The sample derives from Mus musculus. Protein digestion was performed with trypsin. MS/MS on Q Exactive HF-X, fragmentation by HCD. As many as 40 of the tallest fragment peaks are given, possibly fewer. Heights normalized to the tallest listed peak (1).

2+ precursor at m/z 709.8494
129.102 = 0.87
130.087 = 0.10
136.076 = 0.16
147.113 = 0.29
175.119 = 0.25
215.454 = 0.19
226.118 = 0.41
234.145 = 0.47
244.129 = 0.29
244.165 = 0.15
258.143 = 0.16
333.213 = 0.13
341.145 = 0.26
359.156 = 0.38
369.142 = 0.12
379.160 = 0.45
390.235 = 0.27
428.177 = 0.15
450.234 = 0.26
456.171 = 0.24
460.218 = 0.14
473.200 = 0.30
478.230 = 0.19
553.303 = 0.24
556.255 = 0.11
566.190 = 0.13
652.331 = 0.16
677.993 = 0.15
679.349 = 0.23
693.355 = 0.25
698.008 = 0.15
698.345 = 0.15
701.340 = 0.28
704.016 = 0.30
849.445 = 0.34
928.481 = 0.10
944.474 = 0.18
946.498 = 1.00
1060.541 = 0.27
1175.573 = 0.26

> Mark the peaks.
147.11 is y1 +K, 849.45 is y7, 946.50 is y8 +P, 1060.54 is y9 +N, 1175.57 is y10 +D, 652.33 is y11++ +K, 244.13 is b2 +DK, 359.16 is b3 +D, 473.20 is b4 +N, 129.10 is y1-H2O, 130.09 is y1-NH3, 258.14 is y2-H2O, 928.48 is y8-H2O, 226.12 is b2-H2O, 341.15 is b3-H2O, 456.17 is b4-NH3, 701.34 is p-NH3++

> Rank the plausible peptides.
DKDNPPNSFKEK
Reliability: almost certain

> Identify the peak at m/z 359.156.
At m/z 359.156 the ion is b3, which denotes the first 3 residues (DKD), charge 1+.

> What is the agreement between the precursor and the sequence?
Against the calculated m/z of 709.8492, the error is +0.3 ppm.

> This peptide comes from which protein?
Ankyrin repeat domain-containing protein 11 (Ankrd11, E9Q4F7), residues 1496 to 1507.

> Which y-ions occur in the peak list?
y1, y7, y8, y9, y10 and y11.